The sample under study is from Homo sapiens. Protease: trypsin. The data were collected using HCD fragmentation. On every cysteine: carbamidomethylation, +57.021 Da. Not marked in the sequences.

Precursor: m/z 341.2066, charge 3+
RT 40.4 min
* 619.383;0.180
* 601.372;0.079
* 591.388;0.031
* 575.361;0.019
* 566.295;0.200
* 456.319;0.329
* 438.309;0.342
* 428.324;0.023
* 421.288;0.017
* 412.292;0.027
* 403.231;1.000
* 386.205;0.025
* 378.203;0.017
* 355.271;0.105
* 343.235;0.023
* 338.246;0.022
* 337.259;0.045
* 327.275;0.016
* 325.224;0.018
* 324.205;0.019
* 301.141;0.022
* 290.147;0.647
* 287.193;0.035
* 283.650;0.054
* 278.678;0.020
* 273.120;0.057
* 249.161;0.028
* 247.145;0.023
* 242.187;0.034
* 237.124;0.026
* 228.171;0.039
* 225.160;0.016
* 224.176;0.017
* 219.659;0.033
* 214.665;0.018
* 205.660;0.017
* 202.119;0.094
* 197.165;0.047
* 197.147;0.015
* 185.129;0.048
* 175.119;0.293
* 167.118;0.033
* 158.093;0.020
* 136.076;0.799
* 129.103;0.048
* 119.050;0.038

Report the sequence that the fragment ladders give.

At charge 3+, a precursor m/z of 341.2066 gives a neutral mass of 1020.598 Da.

Reading from the C-terminal end, the y series starts at water plus a proton (19.018):
y1 175.119: +156.101 = R
y2 290.147: +115.028 = D
y3 403.231: +113.084 = L/I
y4 566.295: +163.064 = Y
Remainder from the last y ion to MH+: 455.31 = unidentified residues

From a start of one proton (1.007), the b ions read from the N-terminal end:
b2 242.187: +241.180 = possibly K + L/I
b3 355.271: +113.084 = L/I
b4 456.319: +101.048 = T
b5 619.383: +163.064 = Y
From the last b ion to the whole peptide (MH+, less water): 384.21 = unidentified residues

Result: (241.180 Da)LTYLDR, incomplete where a mass is shown. L stands for leucine or isoleucine, which have the same mass.

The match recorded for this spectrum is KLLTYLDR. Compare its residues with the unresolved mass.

Gap 241.180 -> KL (241.179)
Whole peptide: calculated 1020.597 Da, measured 1020.598.

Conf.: very high, 99%
Marked peaks:
* 403.231 = y3
* 136.076 = imm Y
* 290.147 = y2
* 438.309 = b4-H2O
* 456.319 = b4
* 175.119 = y1
* 566.295 = y4
* 619.383 = b5
* 355.271 = b3
* 202.119 = y3++
* 601.372 = b5-H2O
* 273.120 = y2-NH3
* 283.650 = y4++
* 337.259 = b3-H2O
* 242.187 = b2
* 219.659 = b4-H2O++
* 591.388 = a5
* 386.205 = y3-NH3
* 428.324 = a4
* 338.246 = b3-NH3
* 158.093 = y1-NH3
* 378.203 = internal LTY
* 224.176 = b2-H2O
* 327.275 = a3
* 225.160 = b2-NH3